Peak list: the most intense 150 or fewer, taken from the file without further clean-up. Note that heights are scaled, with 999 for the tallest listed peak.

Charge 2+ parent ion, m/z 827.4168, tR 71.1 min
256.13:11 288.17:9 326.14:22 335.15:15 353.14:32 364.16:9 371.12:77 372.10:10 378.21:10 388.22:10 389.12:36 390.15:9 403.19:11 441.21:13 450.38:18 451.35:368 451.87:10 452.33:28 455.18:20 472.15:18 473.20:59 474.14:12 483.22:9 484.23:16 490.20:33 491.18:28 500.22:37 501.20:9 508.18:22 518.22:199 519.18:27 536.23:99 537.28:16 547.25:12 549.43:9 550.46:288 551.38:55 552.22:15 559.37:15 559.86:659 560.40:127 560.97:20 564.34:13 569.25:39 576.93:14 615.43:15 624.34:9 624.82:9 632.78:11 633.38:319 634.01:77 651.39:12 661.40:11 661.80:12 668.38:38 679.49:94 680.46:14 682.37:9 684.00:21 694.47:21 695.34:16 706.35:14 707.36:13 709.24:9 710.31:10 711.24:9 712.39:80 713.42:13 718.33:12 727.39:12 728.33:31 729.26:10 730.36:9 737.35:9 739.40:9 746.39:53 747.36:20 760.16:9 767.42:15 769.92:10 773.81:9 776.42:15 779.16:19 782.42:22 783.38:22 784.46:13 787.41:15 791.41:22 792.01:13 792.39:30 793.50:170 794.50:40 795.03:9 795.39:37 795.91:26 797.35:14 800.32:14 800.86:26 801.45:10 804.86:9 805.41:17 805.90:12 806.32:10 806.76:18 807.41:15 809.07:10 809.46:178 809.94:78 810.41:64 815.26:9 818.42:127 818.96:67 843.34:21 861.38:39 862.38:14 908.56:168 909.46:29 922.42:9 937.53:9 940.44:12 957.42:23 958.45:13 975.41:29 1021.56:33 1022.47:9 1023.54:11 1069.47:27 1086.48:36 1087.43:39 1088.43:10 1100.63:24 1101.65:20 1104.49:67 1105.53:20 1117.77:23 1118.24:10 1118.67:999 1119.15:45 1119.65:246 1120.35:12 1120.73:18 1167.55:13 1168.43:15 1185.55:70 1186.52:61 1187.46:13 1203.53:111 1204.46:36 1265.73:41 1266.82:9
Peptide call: DDGTFPLDNEVK[+304.2071]
Reliability: 0.99
Molecular formula: C66[13C]7H113N15[15N]2O26; Intensity explained: 65%; Protein match: DEP domain-containing mTOR-interacting protein (DEPTOR, Q8TB45); Protein positions: 120-131; Measured neutral mass: 1652.819 Da
Peaks accounted for:
1118.67,y7+
559.86,y7++
451.35,y1+
633.38,b6+ or y8++
550.46,y2+
518.22,b5-H2O+
793.50,y4+
908.56,y5+
818.42,precursor-H2O++
1203.53,b11+
536.23,b5+
679.49,y3+
712.39,y10++
371.12,b4-H2O+
1185.55,b11-H2O+
1104.49,b10+
551.38,y2+ M+1
746.39,b7+
1265.73,y8+
794.50,y4+ M+1
1087.43,b10-NH3+
861.38,b8+
1204.46,b11+ M+1
1086.48,b10-H2O+
389.12,b4+
1021.56,y6+
728.33,b7-H2O+
909.46,y5+ M+1
975.41,b9+
1100.63,y7-H2O+
957.42,b9-H2O+
508.18,a5+
843.34,b8-H2O+
684.00,y9++
1105.53,b10+ M+1
747.36,b7+ M+1
537.28,b5+ M+1
862.38,b8+ M+1
680.46,y3+ M+1
729.26,b7-H2O+ M+1
372.10,b4-H2O+ M+1
1088.43,b10-NH3+ M+1
1266.82,y8+ M+1
390.15,b4+ M+1
1022.47,y6+ M+1

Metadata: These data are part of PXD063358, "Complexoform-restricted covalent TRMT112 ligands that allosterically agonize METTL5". Taxonomy: Homo sapiens. Cleavage enzyme: trypsin. Fragmentation method: CID. Fragment tolerance: 0.5 m/z.